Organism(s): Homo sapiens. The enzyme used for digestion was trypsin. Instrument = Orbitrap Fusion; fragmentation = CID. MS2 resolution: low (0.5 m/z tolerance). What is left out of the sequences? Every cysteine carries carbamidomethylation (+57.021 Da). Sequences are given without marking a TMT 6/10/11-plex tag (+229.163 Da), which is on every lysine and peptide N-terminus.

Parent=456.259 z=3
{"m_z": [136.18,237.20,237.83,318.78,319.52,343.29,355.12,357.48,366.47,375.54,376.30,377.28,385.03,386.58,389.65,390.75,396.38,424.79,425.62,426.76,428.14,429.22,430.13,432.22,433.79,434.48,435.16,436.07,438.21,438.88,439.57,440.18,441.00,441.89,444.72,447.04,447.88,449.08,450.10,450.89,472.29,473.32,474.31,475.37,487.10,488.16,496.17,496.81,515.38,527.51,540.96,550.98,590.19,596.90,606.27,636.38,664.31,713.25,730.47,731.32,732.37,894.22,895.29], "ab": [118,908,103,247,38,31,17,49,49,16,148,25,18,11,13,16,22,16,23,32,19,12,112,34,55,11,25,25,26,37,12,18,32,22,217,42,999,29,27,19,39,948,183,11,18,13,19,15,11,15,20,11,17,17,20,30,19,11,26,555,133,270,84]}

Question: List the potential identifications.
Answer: AVDSEYPK
Estimated probability: 90%

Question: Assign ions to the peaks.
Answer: [(447.88, "b_6²⁺"), (473.32, "y_2"), (237.20, "y_2²⁺"), (731.32, "b_5"), (894.22, "b_6"), (318.78, "y_3²⁺"), (474.31, "y_2+i"), (376.30, "y_1"), (732.37, "b_5+i"), (136.18, "Y immonium"), (895.29, "b_6+i"), (366.47, "b_5²⁺"), (438.88, "b_6-H2O²⁺"), (426.76, "y_5²⁺"), (636.38, "y_3"), (377.28, "y_1+i")]

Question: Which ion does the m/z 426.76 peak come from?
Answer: The identity of the m/z 426.76 peak is y_5²⁺: the last 5 residues (SEYPK), charge 2+.

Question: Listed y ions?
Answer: y1, y2, y3 and y5.

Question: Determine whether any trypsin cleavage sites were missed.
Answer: Zero missed sites.